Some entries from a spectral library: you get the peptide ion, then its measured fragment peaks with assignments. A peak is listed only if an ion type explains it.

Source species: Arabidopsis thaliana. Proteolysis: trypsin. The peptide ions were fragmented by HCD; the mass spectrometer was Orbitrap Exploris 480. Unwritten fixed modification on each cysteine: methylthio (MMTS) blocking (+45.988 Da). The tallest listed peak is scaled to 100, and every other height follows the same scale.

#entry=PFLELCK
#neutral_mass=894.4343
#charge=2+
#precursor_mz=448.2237
Product m/z	rel_int	assignment
217.134	100	a(2)
798.391	94	y(6)
651.321	62	y(5)
296.110	53	y(2)
120.081	44	immonium F
129.103	43	y(1)-H2O
409.195	42	y(3)
147.113	42	y(1)
245.129	38	b(2)
390.203	36	int. FLE
243.135	32	int. LE
130.087	29	y(1)-NH3
487.257	27	b(4)
261.161	26	int. FL
538.237	24	y(4)
356.218	18	int. LEL
233.166	17	int. FL-CO
358.214	15	b(3)
520.228	11	y(4)-H2O
215.140	9	int. LE-CO
600.340	9	b(5)
503.287	8	int. FLEL
278.100	7	y(2)-H2O
572.346	5	a(5)
263.091	4	int. LC
Reliability: almost certain

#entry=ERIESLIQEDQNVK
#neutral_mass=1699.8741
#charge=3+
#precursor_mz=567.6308
Product m/z	rel_int	assignment
728.395	100	b(6)
841.477	47	b(7)
732.355	45	y(6)
843.390	37	y(7)-NH3
860.411	35	y(7)
615.313	34	b(5)
700.402	30	a(6)
147.113	27	y(1)
129.103	22	y(1)-H2O
603.312	21	y(5)
813.486	19	a(7)
421.705	15	y(7)-H2O²⁺
360.224	13	y(3)
597.302	10	b(5)-H2O
488.285	9	y(4)
528.282	9	b(4)
Reliability: almost certain